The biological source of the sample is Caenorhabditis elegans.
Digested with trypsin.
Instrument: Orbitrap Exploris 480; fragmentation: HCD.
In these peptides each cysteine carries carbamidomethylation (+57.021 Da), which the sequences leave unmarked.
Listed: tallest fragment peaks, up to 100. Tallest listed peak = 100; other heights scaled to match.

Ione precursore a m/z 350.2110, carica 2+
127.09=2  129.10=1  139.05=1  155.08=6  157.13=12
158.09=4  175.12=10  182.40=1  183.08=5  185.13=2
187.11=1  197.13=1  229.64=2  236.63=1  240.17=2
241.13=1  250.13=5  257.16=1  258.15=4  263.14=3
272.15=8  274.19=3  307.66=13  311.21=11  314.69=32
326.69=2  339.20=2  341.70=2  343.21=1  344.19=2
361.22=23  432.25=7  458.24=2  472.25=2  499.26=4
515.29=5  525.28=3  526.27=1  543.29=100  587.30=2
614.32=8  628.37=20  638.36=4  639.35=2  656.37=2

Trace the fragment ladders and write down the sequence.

The neutral mass is 698.407 Da for the 2+ precursor at m/z 350.2110.

Series: y; read from: C-terminus; start: water plus a proton (19.018):
y1 175.12: +156.10 = R
y2 274.19: +99.07 = V
y3 361.22: +87.03 = S
y4 432.25: +71.03 = A
y5 515.29: +83.04 = T(-18.01)
y6 628.37: +113.08 = L/I
Remaining mass between the last y ion and MH+: 71.04 = A

b ions in order from the N-terminus, measured from a proton (1.007):
b2 185.13: +184.12 = maybe A + L/I; order not shown
b4 339.20: +154.07 = maybe G + P; order not shown
Gap between the last b ion and the whole peptide (MH+, less water): 342.20 = a gap, left open

Record: peptide AIT[Dehydrated]ASVR, matched; mass 698.408 Da, calculated. Note that the steps do not separate L from I.

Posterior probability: 90%
Annotation:
T[Dehydrated]A-CO internal 127.09
T[Dehydrated]A internal 155.08
a2+ 157.13
y1-NH3+ 158.09
y1+ 175.12
b2+ 185.13
SV internal 187.11
IT[Dehydrated] internal 197.13
a3+ 240.17
y2-NH3+ 257.16
y5++ 258.15
y2+ 274.19
a4+ 311.21
y6++ 314.69
b4+ 339.20
precursor-NH3++ 341.70
y3-H2O+ 343.21
y3-NH3+ 344.19
y3+ 361.22
y4+ 432.25
y5+ 515.29
y6+ 628.37